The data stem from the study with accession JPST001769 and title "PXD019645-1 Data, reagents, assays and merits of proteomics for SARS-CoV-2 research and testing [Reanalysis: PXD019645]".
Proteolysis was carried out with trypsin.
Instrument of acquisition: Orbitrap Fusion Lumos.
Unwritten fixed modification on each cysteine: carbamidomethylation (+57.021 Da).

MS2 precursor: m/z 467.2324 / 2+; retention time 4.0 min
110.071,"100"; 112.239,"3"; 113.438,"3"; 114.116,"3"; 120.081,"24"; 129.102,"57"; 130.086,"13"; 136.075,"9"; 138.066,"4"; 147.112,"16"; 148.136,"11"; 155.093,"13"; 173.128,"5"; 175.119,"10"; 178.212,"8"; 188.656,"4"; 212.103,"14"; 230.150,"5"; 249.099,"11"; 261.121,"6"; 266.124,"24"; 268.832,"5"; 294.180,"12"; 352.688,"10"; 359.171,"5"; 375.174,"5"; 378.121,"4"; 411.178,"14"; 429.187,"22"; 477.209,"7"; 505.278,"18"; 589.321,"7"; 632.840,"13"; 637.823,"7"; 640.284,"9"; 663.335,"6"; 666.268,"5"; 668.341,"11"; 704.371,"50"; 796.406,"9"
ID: HQYPNFK (confidence 99%)
Mods: none | Molecular formula: C44H60N12O11 | Calculated monoisotopic mass: 932.4505 Da | Matched intensity: 67% | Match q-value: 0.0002 | Precursor neutral mass: 932.450 Da | Order taken from the database: P4-N5
Marked peaks: 147.112 (y1 +K); 294.180 (y2 +F); 505.278 (y4 +PN); 668.341 (y5 +Y); 796.406 (y6 +Q); 266.124 (b2 +HQ); 429.187 (b3 +Y); 640.284 (b5 +PN); 129.102 (y1-18); 130.086 (y1-17); 249.099 (b2-17); 411.178 (b3-18); 212.103 (int. PN); 261.121 (int. YP); 359.171 (int. PNF); 110.071 (imm. H); 120.081 (imm. F); 136.075 (imm. Y)